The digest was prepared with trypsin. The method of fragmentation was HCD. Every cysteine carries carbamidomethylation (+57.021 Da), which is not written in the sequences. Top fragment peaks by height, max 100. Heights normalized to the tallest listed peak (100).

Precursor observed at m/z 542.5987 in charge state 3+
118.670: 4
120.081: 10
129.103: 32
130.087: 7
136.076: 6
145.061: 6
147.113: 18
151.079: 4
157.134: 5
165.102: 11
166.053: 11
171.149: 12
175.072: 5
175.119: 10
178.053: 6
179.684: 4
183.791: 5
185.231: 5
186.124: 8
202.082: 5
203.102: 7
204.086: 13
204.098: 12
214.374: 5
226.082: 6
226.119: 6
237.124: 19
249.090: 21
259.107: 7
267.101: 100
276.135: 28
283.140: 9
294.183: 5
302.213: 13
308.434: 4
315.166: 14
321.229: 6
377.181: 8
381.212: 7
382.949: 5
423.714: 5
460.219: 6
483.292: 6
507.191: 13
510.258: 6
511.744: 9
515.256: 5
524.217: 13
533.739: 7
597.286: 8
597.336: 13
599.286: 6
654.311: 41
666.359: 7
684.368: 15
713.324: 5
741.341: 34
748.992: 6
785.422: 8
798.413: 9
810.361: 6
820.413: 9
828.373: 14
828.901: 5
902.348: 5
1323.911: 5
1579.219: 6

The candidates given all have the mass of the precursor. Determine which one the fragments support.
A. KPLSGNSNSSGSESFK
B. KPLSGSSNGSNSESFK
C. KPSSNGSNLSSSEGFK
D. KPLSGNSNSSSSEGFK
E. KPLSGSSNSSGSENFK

The answer is A. Matched b and y ion counts: 13 for A, 7 for B, 4 for C, 9 for D and 3 for E.

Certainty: firm, 99%
What each peak is: 120.081 [imm. F]; 129.103 [y(1)-H2O]; 130.087 [y(1)-NH3]; 147.113 [y(1)]; 294.183 [y(2)]; 321.229 [b(3)-H2O]; 381.212 [y(3)]; 483.292 [b(5)]; 510.258 [y(4)]; 515.256 [b(11)++]; 597.286 [y(5)]; 597.336 [b(6)]; 654.311 [y(6)]; 666.359 [b(7)-H2O]; 684.368 [b(7)]; 741.341 [y(7)]; 798.413 [b(8)]; 810.361 [y(8)-H2O]; 828.373 [y(8)]